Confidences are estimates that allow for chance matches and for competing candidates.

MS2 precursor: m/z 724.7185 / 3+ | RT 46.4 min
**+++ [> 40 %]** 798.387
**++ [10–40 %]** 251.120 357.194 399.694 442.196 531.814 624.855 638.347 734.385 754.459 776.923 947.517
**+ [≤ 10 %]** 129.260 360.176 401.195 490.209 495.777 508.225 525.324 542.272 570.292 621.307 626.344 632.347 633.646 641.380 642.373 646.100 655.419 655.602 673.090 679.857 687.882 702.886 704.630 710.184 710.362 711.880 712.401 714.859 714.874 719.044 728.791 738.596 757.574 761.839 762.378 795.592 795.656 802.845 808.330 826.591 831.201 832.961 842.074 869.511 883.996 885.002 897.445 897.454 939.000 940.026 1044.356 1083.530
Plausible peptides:
1) MFQTLIQKVWVPMKPYY	confident, 99%
Elemental formula: C106H158N22O23S2
Calculated mass: 2171.1312 Da
Explained intensity: 53%
What each peak is: 442.196 y3, 570.292 y4, 798.387 y6, 399.694 y6++, 897.454 y7, 1083.530 y8, 542.272 y8++, 832.961 y13++, 947.517 y15++, 508.225 b4, 621.307 b5, 734.385 b6, 495.777 b8++, 638.347 b10++, 687.882 b11++, 939.000 y15-NH3++, 490.209 b4-H2O, 251.120 a2, 719.044 precursor-NH3+++, 357.194 internal PMK

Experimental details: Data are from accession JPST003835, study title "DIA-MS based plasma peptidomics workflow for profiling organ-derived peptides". Sample source (organism): Mus musculus. Experimental condition: material: cerebellum; extract: endogenous peptide extract. The peptides under study were measured in the absence of a protease digestion step. The instrument was timsTOF HT.